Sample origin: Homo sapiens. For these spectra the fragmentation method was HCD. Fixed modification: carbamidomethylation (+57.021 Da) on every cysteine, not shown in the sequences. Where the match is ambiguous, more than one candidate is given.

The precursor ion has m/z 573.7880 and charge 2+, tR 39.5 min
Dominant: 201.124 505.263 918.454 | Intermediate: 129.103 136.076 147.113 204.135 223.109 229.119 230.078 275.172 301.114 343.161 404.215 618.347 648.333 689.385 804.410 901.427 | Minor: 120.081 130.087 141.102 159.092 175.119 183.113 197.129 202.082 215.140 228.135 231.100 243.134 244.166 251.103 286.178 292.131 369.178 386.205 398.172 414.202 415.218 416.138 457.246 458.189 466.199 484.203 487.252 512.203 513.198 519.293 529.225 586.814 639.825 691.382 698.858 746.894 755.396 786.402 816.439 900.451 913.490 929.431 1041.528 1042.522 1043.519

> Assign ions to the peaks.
{"y1-H2O": 129.103, "y1-NH3": 130.087, "y1": 147.113, "internal-IT-H2O": 197.129, "a2": 201.124, "internal-ND-CO": 202.082, "y2": 204.135, "internal-IT": 215.140, "internal-LN": 228.135, "b2": 229.119, "internal-ND": 230.078, "internal-TE": 231.100, "y3": 275.172, "internal-AIT": 286.178, "internal-NDA": 301.114, "b3": 343.161, "y4-H2O": 386.205, "y4": 404.215, "internal-LNDA": 414.202, "internal-AITE": 415.218, "b4": 458.189, "y5-H2O": 487.252, "y5": 505.263, "b5-NH3": 512.203, "b5": 529.225, "y6": 618.347, "y7": 689.385, "y8-H2O": 786.402, "y8": 804.410, "y9-H2O": 900.451, "y9-NH3": 901.427, "y9": 918.454}

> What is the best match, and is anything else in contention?
DLNDAITEAGK (99%)